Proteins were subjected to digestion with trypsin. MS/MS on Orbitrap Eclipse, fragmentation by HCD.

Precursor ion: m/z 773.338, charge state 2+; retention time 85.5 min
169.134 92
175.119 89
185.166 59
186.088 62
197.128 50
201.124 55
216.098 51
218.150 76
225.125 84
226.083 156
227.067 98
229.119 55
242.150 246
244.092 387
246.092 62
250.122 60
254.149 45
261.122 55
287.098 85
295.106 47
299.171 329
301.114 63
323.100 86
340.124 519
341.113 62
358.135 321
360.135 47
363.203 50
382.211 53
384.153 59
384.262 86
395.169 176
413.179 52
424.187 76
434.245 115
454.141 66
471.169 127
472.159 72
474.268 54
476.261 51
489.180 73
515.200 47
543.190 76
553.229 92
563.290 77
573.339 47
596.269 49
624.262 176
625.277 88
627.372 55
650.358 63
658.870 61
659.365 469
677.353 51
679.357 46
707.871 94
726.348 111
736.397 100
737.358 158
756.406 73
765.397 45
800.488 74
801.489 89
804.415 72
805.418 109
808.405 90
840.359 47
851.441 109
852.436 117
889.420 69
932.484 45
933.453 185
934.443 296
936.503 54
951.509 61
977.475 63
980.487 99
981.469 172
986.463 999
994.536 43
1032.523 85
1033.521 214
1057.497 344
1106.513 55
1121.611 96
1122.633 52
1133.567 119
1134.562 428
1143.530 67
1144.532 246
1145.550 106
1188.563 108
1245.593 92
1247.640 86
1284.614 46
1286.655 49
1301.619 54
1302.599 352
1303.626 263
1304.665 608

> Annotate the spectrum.
250.12 = y2 +CK | 363.20 = y3 +L | 434.25 = y4 +A | 563.29 = y5 +E | 726.35 = y6 +Y | 889.42 = y7 +Y | 986.46 = y8 +P | 1057.50 = y9 +A | 1188.56 = y10 +M | 1302.60 = y11 +N | 244.09 = b2 +EN | 358.14 = b3 +N | 489.18 = b4 +M | 226.08 = b2-H2O | 227.07 = b2-NH3 | 340.12 = b3-H2O | 341.11 = b3-NH3 | 471.17 = b4-H2O | 472.16 = b4-NH3 | 543.19 = b5-NH3 | 216.10 = a2 | 360.14 = internal-NNM | 424.19 = internal-PYY | 553.23 = internal-PYYE | 624.26 = internal-PYYEA

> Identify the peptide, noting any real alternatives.
ENNMAPYYEALCK (99%)

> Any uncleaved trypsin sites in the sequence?
Zero.